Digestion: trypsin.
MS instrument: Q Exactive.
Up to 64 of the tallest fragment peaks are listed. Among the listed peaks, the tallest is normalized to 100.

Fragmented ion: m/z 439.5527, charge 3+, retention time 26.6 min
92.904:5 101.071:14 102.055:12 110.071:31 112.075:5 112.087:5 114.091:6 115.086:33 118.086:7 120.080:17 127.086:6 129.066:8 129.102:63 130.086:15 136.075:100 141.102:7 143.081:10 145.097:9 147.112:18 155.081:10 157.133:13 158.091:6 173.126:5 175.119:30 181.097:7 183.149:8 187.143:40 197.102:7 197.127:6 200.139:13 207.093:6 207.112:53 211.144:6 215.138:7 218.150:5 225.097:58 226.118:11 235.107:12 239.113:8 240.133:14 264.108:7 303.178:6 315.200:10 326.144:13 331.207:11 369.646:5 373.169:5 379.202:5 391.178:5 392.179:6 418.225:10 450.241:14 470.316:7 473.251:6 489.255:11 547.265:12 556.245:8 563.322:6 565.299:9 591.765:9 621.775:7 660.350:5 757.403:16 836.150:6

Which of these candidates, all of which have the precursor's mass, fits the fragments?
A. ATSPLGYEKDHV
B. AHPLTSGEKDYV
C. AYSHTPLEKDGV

C

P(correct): 0.99
Fragment matches:
118.086 y1
418.225 y4
547.265 y5
660.350 y6
757.403 y7
379.202 y7++
235.107 b2
489.255 y9-H2O++
591.765 b11-NH3++
207.112 a2
326.144 int. SHT
373.169 int. EKD
102.055 E immonium
110.071 H immonium
136.075 Y immonium